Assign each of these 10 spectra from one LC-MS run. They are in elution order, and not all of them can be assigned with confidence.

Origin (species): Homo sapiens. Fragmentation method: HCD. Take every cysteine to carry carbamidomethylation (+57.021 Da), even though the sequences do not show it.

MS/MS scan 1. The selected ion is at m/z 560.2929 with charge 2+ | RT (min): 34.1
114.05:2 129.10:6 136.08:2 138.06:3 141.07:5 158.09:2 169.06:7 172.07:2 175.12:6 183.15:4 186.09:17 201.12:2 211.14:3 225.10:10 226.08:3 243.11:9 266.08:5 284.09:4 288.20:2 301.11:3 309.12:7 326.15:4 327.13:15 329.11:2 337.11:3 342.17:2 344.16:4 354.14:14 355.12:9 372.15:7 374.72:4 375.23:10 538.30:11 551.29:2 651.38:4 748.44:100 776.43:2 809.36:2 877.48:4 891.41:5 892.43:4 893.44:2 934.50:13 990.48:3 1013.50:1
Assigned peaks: {"y(6)": 748.44, "b(2)": 186.09, "b(4)-H2O": 354.14, "y(8)": 934.50, "y(4)": 538.30, "y(3)": 375.23, "b(3)-H2O": 225.10, "b(4)-NH3": 355.12, "b(3)": 243.11, "b(4)": 372.15, "b(2)-NH3": 169.06, "y(1)": 175.12, "a(4)": 344.16, "internal-PL-CO": 183.15, "y(7)": 877.48, "y(5)": 651.38, "y(6)++": 374.72, "internal-NGE": 301.11, "internal-PL": 211.14, "b(3)-NH3": 226.08, "internal-NG": 172.07, "y(2)": 288.20, "prec-H2O++": 551.29, "internal-SI": 201.12, "immonium Y": 136.08, "a(2)": 158.09}
Matches:
1. ANGEPLYSIR (confidence 99%)
Precursor mass error: -0.7 ppm
Source protein: Protocadherin-12 (PCDH12, Q9NPG4)

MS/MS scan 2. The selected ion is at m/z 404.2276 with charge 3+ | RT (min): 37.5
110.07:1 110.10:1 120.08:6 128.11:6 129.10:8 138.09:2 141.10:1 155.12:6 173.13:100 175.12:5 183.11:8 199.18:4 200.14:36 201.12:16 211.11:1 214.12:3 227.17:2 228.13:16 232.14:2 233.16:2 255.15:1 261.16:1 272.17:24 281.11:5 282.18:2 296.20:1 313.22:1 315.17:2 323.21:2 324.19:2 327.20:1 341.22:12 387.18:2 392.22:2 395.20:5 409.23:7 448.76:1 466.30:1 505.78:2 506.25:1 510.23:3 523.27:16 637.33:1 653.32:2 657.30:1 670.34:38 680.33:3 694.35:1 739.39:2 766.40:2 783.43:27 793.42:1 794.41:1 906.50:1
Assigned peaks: {"a(2)": 173.13, "y(5)": 670.34, "internal-NL-CO": 200.14, "y(6)": 783.43, "y(2)": 272.17, "y(4)": 523.27, "internal-NL": 228.13, "b(2)": 201.12, "internal-NLL": 341.22, "b(2)-H2O": 183.11, "y(3)": 409.23, "immonium F": 120.08, "y(1)": 175.12, "internal-LL-CO": 199.18, "internal-VN": 214.12, "b(3)": 315.17, "internal-LF-CO": 233.16, "y(6)++": 392.22, "y(5)-NH3": 653.32, "y(8)++": 505.78, "y(6)-NH3": 766.40, "internal-LL": 227.17, "immonium H": 110.07, "internal-VNL": 327.20, "y(2)-NH3": 255.15, "y(7)++": 448.76, "internal-LF": 261.16}
Matches:
1. TVNLLFNHPR (confidence 99%)
Precursor mass error: -0.7 ppm
Source protein: Protocadherin-12 (PCDH12, Q9NPG4)

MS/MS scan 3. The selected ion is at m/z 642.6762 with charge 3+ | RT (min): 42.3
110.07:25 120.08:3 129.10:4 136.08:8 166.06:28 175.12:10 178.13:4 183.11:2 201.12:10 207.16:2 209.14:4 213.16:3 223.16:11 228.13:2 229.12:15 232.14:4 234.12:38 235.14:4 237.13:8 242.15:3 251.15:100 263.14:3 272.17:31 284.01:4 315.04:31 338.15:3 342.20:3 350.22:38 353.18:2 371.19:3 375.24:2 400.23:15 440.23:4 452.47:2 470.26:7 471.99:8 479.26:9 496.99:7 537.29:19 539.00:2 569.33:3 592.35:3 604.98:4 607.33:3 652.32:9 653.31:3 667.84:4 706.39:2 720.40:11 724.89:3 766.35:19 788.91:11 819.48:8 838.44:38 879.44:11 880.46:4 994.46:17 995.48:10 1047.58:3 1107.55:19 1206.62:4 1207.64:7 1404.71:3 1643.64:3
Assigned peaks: {"b(2)": 251.15, "b(3)": 350.22, "y(14)++": 838.44, "y(2)": 272.17, "immonium H": 110.07, "y(4)": 537.29, "y(9)": 1107.55, "y(6)": 766.35, "y(8)": 994.46, "internal-VE": 229.12, "y(3)": 400.23, "b(6)": 720.40, "y(7)": 879.44, "y(13)++": 788.91, "a(2)": 223.16, "internal-VE-CO": 201.12, "y(1)": 175.12, "b(4)": 479.26, "y(5)": 652.32, "internal-HV": 237.13, "internal-VEIQ": 470.26, "y(10)": 1206.62, "internal-HV-CO": 209.14, "y(7)++": 440.23, "y(15)+++": 604.98, "y(11)++": 667.84, "b(9)": 1047.58, "b(5)": 592.35, "internal-VEI": 342.20, "internal-IQ": 242.15, "internal-VL": 213.16, "internal-EIQ": 371.19, "internal-QV": 228.13, "internal-EIQ-H2O": 353.18}
Matches:
1. IHVEIQVLDINDHQPR (confidence 99%)
Precursor mass error: -2.7 ppm
Source protein: Protocadherin-12 (PCDH12, Q9NPG4)

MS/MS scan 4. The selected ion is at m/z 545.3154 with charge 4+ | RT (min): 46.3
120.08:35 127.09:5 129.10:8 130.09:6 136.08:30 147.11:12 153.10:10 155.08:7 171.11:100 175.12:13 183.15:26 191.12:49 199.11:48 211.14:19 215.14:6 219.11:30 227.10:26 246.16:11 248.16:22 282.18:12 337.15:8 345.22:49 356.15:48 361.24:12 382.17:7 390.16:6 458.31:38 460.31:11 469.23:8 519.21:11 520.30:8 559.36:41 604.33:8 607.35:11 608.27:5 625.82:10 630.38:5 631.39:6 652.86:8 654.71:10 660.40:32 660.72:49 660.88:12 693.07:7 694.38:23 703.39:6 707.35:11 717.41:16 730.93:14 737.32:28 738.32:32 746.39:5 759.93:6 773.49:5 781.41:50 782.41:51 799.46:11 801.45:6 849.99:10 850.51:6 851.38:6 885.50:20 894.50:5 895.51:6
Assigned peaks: {"a(2)": 171.11, "y(3)": 345.22, "y(18)+++": 660.72, "b(2)": 199.11, "y(5)": 559.36, "y(4)": 458.31, "immonium F": 120.08, "y(6)": 660.40, "internal-PL-CO": 183.15, "b(13)-H2O++": 694.38, "y(16)++": 885.50, "internal-PL": 211.14, "y(13)++": 730.93, "y(1)": 175.12, "internal-PLA": 282.18, "y(14)++": 799.46, "y(2)": 246.16, "y(15)++": 849.99, "y(19)+++": 693.07, "b(14)++": 759.93, "b(13)++": 703.39, "b(15)-H2O++": 801.45, "internal-LT": 215.14, "y(7)": 773.49}
Matches:
1. TPPLATHSSRPFLLTTIVAR (confidence 99%)
Precursor mass error: +0.2 ppm
Source protein: Protocadherin-12 (PCDH12, Q9NPG4)

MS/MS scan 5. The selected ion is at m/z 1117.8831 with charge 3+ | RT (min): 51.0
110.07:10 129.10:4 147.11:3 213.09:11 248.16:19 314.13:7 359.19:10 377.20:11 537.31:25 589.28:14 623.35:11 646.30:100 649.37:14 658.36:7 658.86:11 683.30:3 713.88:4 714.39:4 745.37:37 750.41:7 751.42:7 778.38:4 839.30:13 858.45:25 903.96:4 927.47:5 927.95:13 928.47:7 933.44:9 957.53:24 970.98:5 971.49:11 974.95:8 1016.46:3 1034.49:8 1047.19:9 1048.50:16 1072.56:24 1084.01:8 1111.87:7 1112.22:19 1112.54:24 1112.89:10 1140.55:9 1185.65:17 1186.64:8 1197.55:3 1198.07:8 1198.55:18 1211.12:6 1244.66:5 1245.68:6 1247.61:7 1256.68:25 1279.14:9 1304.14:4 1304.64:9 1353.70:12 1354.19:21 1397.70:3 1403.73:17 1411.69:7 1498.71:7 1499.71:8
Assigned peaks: {"y(6)": 646.30, "y(7)": 745.37, "y(8)": 858.45, "y(12)": 1256.68, "y(9)": 957.53, "y(10)": 1072.56, "prec-NH3+++": 1112.22, "y(2)": 248.16, "y(13)": 1403.73, "y(11)": 1185.65, "b(19)++": 1048.50, "y(5)": 589.28, "b(2)": 213.09, "y(3)": 377.20, "y(18)++ M+1": 971.49, "y(3)-H2O": 359.19, "immonium H": 110.07, "b(24)++ M+1": 1304.64, "b(9)": 933.44, "y(29)+++": 1047.19, "b(21)++": 1140.55, "b(10)": 1034.49, "b(14) M+1": 1499.71, "b(20)++": 1084.01, "b(18)++": 974.95, "b(22)++": 1198.07, "prec-H2O+++": 1111.87, "b(23)++": 1247.61, "b(14)": 1498.71, "b(13)": 1411.69, "b(3)": 314.13, "y(17)++": 927.47, "y(18)++": 970.98, "b(24)++": 1304.14, "b(8)-H2O": 778.38, "y(1)-H2O": 129.10, "b(11)": 1197.55, "y(1)": 147.11, "b(7)": 683.30}
Matches:
1. PDTGPNTLHTYTLSPSEHFALDVIVGPDETK (confidence 99%)
Precursor mass error: -1.0 ppm
Source protein: Protocadherin-12 (PCDH12, Q9NPG4)

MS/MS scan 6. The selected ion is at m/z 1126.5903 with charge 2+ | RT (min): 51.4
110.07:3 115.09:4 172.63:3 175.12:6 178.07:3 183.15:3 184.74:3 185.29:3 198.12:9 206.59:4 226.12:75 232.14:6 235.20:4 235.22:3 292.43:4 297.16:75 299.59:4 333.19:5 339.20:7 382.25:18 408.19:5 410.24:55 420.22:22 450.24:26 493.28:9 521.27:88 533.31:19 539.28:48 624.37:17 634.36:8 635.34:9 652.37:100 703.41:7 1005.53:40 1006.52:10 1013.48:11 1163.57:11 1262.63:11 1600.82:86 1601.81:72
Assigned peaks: {"b(6)": 652.37, "b(5)-H2O": 521.27, "y(15)": 1600.82, "internal-PQ": 226.12, "internal-PQA": 297.16, "internal-LPQA": 410.24, "b(5)": 539.28, "y(19)++": 1005.53, "b(4)-H2O": 450.24, "y(4)": 420.22, "y(5)": 533.31, "a(6)": 624.37, "y(12)": 1262.63, "y(11)": 1163.57, "internal-PQ-CO": 198.12, "b(6)-NH3": 635.34, "b(6)-H2O": 634.36, "y(7)": 703.41, "internal-LPQ": 339.20, "y(2)": 232.14, "y(1)": 175.12, "y(3)": 333.19}
Matches:
1. Q[+0.9840]LPQALPIQVDSEEGLLSTGR (confidence 60%)
2. QLPQ[+0.9840]ALPIQVDSEEGLLSTGR (confidence 40%)
The doubt is over which residue is modified.
Source protein: Protocadherin-12 (PCDH12, Q9NPG4)

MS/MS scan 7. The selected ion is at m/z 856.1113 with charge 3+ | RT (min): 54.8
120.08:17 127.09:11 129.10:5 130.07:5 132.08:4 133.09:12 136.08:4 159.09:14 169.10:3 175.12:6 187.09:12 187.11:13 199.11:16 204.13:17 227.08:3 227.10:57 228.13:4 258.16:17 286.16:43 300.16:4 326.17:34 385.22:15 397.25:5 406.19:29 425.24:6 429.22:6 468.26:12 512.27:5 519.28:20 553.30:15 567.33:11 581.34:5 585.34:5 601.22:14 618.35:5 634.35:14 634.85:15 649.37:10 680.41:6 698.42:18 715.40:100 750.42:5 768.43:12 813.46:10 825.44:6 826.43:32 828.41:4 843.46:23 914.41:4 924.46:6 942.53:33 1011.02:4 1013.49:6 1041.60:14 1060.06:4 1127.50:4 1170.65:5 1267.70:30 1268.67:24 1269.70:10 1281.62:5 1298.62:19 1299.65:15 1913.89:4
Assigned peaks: {"y(7)": 715.40, "internal-PE": 227.10, "b(2)": 286.16, "internal-PEV": 326.17, "y(9)": 942.53, "y(8)-NH3": 826.43, "y(12)": 1267.70, "y(4)": 406.19, "y(8)": 843.46, "y(5)": 519.28, "b(12)": 1298.62, "b(6)": 698.42, "y(2)": 204.13, "a(2)": 258.16, "internal-PE-CO": 199.11, "b(3)": 385.22, "y(12)++ M+1": 634.85, "internal-PEVVQ": 553.30, "immonium W": 159.09, "y(10)": 1041.60, "y(12)++": 634.35, "y(2)-NH3": 187.11, "b(5)-H2O": 567.33, "b(7)": 813.46, "b(6)-H2O": 680.41, "y(8)-H2O": 825.44, "internal-PEVV": 425.24, "internal-PVLS": 397.25, "b(5)": 585.34, "internal-PVLSD": 512.27, "y(6)": 618.35, "b(12)-NH3": 1281.62, "y(1)-H2O": 129.10, "y(11)": 1170.65, "internal-VQ": 228.13, "internal-LDA": 300.16, "internal-AP": 169.10}
Matches:
1. VWVSLLDANDNAPEVVQPVLSDGK selected as M+1 (confidence 90%)
Source protein: Protocadherin-12 (PCDH12, Q9NPG4)

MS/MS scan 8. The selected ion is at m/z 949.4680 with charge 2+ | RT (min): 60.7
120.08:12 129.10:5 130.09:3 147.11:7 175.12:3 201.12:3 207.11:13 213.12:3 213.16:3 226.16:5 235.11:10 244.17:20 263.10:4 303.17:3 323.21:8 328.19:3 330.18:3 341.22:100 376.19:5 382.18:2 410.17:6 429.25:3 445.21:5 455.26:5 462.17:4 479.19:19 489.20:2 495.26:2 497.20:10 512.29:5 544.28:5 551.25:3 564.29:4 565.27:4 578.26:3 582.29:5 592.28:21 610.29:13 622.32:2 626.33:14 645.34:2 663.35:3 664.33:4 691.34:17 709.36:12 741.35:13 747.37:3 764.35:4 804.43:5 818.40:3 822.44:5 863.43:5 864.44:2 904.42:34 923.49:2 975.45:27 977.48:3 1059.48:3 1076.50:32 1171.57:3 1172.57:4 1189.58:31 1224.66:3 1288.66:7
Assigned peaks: {"y(3)": 341.22, "y(8)": 904.42, "y(10)": 1076.50, "y(11)": 1189.58, "y(9)": 975.45, "b(5)-H2O": 592.28, "y(2)": 244.17, "b(4)-H2O": 479.19, "b(6)-H2O": 691.34, "y(6)": 626.33, "a(2)": 207.11, "b(5)": 610.29, "y(7)": 741.35, "b(6)": 709.36, "immonium F": 120.08, "b(2)": 235.11, "b(4)": 497.20, "y(3)-H2O": 323.21, "y(1)": 147.11, "y(12)": 1288.66, "internal-FFD": 410.17, "b(7)": 822.44, "y(2)-H2O": 226.16, "b(7)-H2O": 804.43, "y(1)-H2O": 129.10, "a(5)": 582.29, "internal-FDL": 376.19, "y(4)": 455.26, "y(5)": 512.29, "y(11)-NH3": 1172.57, "internal-FD": 263.10, "y(11)-H2O": 1171.57, "y(10)-NH3": 1059.48, "internal-DLV": 328.19, "internal-LV": 213.16, "y(1)-NH3": 130.09, "b(8)": 923.49, "y(5)-NH3": 495.26, "b(3)": 382.18}
Matches:
1. SFFDLVLTAYDNGNPPK (confidence 99%)
Precursor mass error: -2.3 ppm
Source protein: Protocadherin-12 (PCDH12, Q9NPG4)

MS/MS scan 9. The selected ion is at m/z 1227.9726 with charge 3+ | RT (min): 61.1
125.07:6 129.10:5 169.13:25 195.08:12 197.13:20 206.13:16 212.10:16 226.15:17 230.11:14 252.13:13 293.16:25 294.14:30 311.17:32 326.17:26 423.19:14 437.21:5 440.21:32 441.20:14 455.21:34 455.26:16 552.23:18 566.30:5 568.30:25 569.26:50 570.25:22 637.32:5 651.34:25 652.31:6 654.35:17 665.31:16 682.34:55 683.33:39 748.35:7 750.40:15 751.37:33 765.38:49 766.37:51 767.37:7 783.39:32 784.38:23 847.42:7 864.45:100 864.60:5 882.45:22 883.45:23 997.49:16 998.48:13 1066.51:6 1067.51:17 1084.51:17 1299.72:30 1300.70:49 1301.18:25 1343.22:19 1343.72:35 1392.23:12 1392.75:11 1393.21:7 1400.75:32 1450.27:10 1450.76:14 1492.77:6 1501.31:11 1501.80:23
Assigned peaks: {"b(8)-H2O": 864.45, "b(6)": 682.34, "b(5)": 569.26, "b(7)-H2O": 765.38, "y(24)++ M+1": 1343.72, "b(7)": 783.39, "y(25)++": 1400.75, "b(4)": 440.21, "b(3)": 311.17, "y(23)++": 1299.72, "b(3)-NH3": 294.14, "internal-PVE": 326.17, "b(3)-H2O": 293.16, "internal-PVEEL": 568.30, "internal-PV-CO": 169.13, "b(8) M+1": 883.45, "b(8)": 882.45, "internal-PV": 197.13, "y(24)++": 1343.22, "b(5)-NH3": 552.23, "a(6)": 654.35, "b(10)": 1084.51, "internal-PK": 226.15, "b(2)": 212.10, "y(4)": 455.26, "b(6)-NH3": 665.31, "b(9)": 997.49, "y(2)": 230.11, "b(4)-NH3": 423.19, "y(25)-NH3++": 1392.23, "b(2)-NH3": 195.08, "y(26)++": 1450.27, "b(10)-H2O": 1066.51, "y(5)-NH3": 566.30}
Matches:
1. NPVEELTVDSPPVQQISQLLSLLHQ[+0.9840]GQFQPKPN (confidence 20%)
2. NPVEELTVDSPPVQQISQLLSLLHQGQ[+0.9840]FQPKPN (confidence 15%)
3. NPVEELTVDSPPVQQISQLLSLLHQGQFQ[+0.9840]PKPN (confidence 15%)
4. NPVEELTVDSPPVQQISQ[+0.9840]LLSLLHQGQFQPKPN (confidence 15%)
The doubt is over which residue is modified.

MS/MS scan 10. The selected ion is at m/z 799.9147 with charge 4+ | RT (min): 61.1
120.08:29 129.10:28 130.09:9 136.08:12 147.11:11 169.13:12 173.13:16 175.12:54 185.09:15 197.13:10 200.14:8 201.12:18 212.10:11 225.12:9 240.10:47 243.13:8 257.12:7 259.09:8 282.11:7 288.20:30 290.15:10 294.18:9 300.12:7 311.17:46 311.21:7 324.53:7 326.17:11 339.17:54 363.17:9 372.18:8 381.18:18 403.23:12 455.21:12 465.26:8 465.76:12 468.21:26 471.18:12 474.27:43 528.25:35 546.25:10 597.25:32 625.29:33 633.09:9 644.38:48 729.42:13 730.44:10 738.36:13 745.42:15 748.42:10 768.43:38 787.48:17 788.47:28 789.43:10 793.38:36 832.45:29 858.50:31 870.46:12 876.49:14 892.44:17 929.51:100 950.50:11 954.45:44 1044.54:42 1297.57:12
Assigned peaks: {"y(9)": 929.51, "y(1)": 175.12, "y(6)": 644.38, "y(4)": 474.27, "y(10)": 1044.54, "y(8)": 832.45, "y(7)": 745.42, "y(3)": 403.23, "b(4)": 471.18, "internal-LDP": 326.17, "y(2)": 290.15, "y(5)++": 294.18, "internal-LEE": 372.18, "y(9)++": 465.26, "internal-DPS": 300.12}
Matches:
1. PEEDLSVKQLLEEELSSLLDPSTGLALDR (confidence 90%)
Precursor mass error: -3.2 ppm
Source protein: Protocadherin-12 (PCDH12, Q9NPG4)